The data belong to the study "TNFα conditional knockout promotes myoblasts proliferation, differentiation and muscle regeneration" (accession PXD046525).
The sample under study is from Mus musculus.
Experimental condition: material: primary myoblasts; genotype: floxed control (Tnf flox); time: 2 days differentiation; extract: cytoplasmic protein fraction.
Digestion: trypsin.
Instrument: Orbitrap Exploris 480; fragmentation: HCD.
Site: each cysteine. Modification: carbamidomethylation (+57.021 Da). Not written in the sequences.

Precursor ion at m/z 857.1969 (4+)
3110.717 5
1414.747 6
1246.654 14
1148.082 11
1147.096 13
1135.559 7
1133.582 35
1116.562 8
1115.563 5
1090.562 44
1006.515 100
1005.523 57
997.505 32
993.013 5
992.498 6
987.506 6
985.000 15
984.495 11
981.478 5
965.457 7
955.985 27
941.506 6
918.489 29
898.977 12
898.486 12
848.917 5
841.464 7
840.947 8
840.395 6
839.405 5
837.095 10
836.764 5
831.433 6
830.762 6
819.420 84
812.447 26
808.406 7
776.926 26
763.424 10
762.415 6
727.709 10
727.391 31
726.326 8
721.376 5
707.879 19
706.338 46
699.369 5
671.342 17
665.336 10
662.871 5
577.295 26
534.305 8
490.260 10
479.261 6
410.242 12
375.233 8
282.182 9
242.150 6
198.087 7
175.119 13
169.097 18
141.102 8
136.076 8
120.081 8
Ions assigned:
- 175.119: y1
- 375.233: y3
- 490.260: y4
- 577.295: y5
- 706.338: y6
- 819.420: y7
- 918.489: y8
- 1005.523: y9
- 1133.582: y10
- 1246.654: y11
- 1414.747: y13
- 707.879: y13++
- 1115.563: y21++
- 662.871: b12++
- 727.391: b13++
- 776.926: b14++
- 812.447: b15++
- 840.947: b16++
- 898.486: b17++
- 955.985: b18++
- 1006.515: b19++
- 671.342: b19+++
- 1090.562: b21++
- 1147.096: b22++
- 836.764: b24+++
- 987.506: y9-H2O
- 1116.562: y10-NH3
- 699.369: y13-NH3++
- 997.505: b19-H2O++
- 141.102: internal PA-CO
- 169.097: internal PA
- 242.150: internal LQ
- 282.182: internal PAL
- 410.242: internal PALQ
- 479.261: internal LHVE
- 837.095: b24+++ isotope
Peptide call: VPAHISLLHVEQEVAGDDTPALQSVLESDTVR [confident, 99%]
Modifications: none
Chemical formula: C148H241N41O52
Calculated mass: 3424.7474 Da
Backbone bonds with an ion: 19 of 31
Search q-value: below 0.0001
Protein: ATP-binding cassette sub-family F member 3 (Abcf3, Q8K268)
Location: 230-261
Taxon: Mus musculus
Precursor neutral mass: 3424.758 Da
Residues the ladder does not order: V1-E11, P20-A21, T30-V31